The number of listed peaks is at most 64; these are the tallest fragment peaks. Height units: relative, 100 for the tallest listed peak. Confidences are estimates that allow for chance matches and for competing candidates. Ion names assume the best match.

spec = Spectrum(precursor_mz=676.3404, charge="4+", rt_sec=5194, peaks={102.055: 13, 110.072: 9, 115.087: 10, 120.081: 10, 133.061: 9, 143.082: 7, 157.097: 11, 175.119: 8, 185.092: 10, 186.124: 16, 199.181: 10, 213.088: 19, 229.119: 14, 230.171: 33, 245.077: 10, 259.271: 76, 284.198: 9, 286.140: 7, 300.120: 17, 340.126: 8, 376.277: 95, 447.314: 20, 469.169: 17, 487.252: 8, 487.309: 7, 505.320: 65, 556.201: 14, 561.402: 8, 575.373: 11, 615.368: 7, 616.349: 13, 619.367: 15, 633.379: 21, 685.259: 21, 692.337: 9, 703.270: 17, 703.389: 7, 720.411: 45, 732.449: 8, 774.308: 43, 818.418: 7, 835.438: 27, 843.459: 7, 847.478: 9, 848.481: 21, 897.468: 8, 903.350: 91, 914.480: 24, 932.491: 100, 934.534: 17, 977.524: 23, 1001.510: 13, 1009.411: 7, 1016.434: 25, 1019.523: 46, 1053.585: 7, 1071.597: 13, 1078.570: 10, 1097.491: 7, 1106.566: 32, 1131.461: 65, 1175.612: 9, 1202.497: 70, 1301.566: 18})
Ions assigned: 102.055 Imm-E; 110.072 Imm-H; 120.081 Imm-F; 157.097 GV internal; 185.092 SP internal; 213.088 PD internal; 229.119 LD internal; 230.171 cleaved tag; 284.198 AVI internal; 286.140 DAV internal; 300.120 SPD internal; 340.126 b3; 376.277 y1; 469.169 b4; 487.309 y2-18; 505.320 y2; 556.201 b5; 615.368 y3-18; 616.349 y3-17; 633.379 y3; 685.259 b6-18; 703.270 b6; 703.389 y4-17; 720.411 y4; 774.308 b7; 818.418 y5-17; 835.438 y5; 903.350 b8; 914.480 y6-18; 932.491 y6; 1001.510 y7-18; 1016.434 b9; 1019.523 y7; 1131.461 b10; 1175.612 y9; 1202.497 b11; 1301.566 b12
Proposed sequence: DSHESFAELDAVIIGVSPDSQEK[+229.1629]
Certainty: 99%
Chemical formula: C114[13C]4H185N28[15N]O43 | Calculated mass: 2701.3286 Da | Precursor mass error: +1.5 ppm | Bond coverage: 18 of 22 | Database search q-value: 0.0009 | Protein match: Peroxiredoxin Bcp (ygaF, Q796Y8) | Protein positions: 54-76 | Observed mass: 2701.332 Da | Order not fixed by the main ion series: D1-H3, G15-V16

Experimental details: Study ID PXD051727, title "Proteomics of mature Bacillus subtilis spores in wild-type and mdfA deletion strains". The sample material stems from Bacillus subtilis PY79. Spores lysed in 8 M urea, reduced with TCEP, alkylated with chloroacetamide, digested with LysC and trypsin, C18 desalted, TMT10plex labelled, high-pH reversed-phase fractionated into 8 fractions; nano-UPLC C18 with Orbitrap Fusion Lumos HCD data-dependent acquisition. Recorded for this sample: strain: PY79; material: mature spores; extract: high pH reversed-phase peptide fraction; fraction: 1. Proteins were digested with trypsin.